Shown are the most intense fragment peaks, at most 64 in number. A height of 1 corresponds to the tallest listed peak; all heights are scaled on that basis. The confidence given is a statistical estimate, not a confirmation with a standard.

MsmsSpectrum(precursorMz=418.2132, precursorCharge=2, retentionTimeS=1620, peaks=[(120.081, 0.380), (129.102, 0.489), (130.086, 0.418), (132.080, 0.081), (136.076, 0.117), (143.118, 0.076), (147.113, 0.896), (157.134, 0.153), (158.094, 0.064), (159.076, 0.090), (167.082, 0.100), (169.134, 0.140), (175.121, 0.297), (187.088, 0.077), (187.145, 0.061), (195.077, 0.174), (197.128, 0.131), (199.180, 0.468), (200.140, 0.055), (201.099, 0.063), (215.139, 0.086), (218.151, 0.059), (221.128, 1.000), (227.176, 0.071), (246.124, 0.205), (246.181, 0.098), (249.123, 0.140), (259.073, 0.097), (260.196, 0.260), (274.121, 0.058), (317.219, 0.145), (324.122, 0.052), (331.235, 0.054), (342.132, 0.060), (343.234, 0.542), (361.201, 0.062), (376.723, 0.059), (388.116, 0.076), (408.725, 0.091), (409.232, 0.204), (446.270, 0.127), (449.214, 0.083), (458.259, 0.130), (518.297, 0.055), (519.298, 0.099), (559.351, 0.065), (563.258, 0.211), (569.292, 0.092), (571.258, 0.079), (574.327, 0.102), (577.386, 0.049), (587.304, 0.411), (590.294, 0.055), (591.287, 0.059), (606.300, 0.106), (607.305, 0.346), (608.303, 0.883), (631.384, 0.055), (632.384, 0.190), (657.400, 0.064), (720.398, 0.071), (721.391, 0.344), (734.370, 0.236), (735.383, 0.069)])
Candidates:
* TFEDPVK | high
Modifications: none
Formula: C38H58N8O13
Monoisotopic mass: 834.4123 Da
Error: -0.6 ppm
Intensity explained: 42%
Residues whose order the peaks leave open: none
What each peak is: y1 +K (147.113) | y2 +V (246.181) | y3 +P (343.234) | y4 +D (458.259) | y5 +E (587.304) | y6 +F (734.370) | b2 +TF (249.123) | y1-H2O (129.102) | y1-NH3 (130.086) | y5-H2O (569.292) | a2 (221.128) | EDP internal (342.132) | F immonium (120.081)

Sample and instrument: Sample conditions: organism: Metallosphaera javensis and Candidatus Micrarchaeota ARM-1; material: whole cells; treatment: co-culture with symbiont ARM-1. Protease used: trypsin. How were the spectra acquired? On Orbitrap Exploris 480, using HCD.